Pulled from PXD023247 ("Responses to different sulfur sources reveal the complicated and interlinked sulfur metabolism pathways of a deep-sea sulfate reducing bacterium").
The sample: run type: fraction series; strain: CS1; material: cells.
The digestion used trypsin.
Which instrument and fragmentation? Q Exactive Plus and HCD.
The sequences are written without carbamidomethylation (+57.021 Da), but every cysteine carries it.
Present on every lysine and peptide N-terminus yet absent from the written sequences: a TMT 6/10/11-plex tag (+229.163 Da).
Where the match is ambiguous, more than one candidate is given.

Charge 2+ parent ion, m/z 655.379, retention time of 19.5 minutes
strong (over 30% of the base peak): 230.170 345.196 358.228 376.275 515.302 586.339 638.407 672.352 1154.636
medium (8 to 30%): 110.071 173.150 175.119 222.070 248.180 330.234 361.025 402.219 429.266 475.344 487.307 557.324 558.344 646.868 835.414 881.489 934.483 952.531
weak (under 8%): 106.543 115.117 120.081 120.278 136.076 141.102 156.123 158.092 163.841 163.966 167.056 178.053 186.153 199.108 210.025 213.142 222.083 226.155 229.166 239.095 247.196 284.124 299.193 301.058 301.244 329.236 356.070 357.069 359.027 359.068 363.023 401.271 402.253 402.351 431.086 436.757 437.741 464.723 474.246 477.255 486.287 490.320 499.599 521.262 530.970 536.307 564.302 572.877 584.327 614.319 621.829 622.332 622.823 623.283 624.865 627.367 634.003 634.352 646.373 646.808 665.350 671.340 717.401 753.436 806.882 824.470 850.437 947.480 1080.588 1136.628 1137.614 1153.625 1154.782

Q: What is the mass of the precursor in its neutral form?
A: 1308.743 Da, found by subtracting 1.00728 from the m/z and multiplying the difference by 2.

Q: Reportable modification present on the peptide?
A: No.

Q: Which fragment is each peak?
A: 376.28 = y1, 475.34 = y2, 638.41 = y3, 881.49 = y6, 952.53 = y7, 358.23 = b1, 429.27 = b2, 672.35 = b5, 835.41 = b6, 934.48 = b7, 330.23 = a1, 401.27 = a2, 646.37 = precursor-H2O++, 646.87 = precursor-NH3++, 136.08 = immonium Y, 230.17 = tag ion

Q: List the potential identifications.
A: {"QAEGGYVK": "fairly confident", "QAGEGYVK": "doubtful"}

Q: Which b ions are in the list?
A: b1, b2, b5, b6 and b7.

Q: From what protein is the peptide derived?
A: histidine kinase (E8L03_08455, A0ABX6NEC5), residues 678 to 685 (shared; other genes: 1).

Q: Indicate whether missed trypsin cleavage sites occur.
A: Missed sites: 0.

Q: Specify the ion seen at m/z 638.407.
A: The peak at m/z 638.407 comes from y3, that is, the last 3 residues (YVK), charge 1+.